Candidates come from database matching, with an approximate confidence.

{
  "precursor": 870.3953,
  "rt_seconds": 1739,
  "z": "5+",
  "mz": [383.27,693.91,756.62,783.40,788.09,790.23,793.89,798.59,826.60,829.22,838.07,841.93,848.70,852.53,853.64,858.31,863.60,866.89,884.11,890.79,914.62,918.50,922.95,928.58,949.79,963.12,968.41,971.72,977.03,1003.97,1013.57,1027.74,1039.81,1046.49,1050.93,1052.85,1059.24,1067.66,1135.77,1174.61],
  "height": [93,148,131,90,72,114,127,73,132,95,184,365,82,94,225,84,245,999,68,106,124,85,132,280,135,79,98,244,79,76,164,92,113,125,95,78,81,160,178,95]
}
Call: SGPGQQHHQSQQQHHSSQQHHSSLSQQHQQQQQGSGGEK
Assignment confidence: 90%
Lower-ranked matches: none
Modified residues: none; Formula: C173H263N69O65; Theoretical neutral mass: 4346.9395 Da; Matched intensity: 34%; Backbone bonds with an ion: 7 of 38; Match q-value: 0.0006; From protein: Splicing factor, proline- and glutamine-rich isoform X1 (SFPQ, A0A6J0UV14); Order not shown by the fragments: S1-H8, Q9-H14, H15-H20, H21-H28, Q32-K39
Peak identities: 866.89 [parent-18^5+], 1135.77 [b20^2+], 693.91 [y19^3+], 1046.49 [y10], 790.23 [y8], 1039.81 [y19^2+], 1174.61 [y11], 829.22 [b8], 783.40 [b14^2+], 918.50 [y9]

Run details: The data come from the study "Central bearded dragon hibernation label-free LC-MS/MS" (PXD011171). Sampled organism(s): Pogona vitticeps. Peptides were generated by digestion with trypsin. Instrument for these spectra: Orbitrap Fusion Lumos. Expect fragment mass errors of up to 0.5 m/z.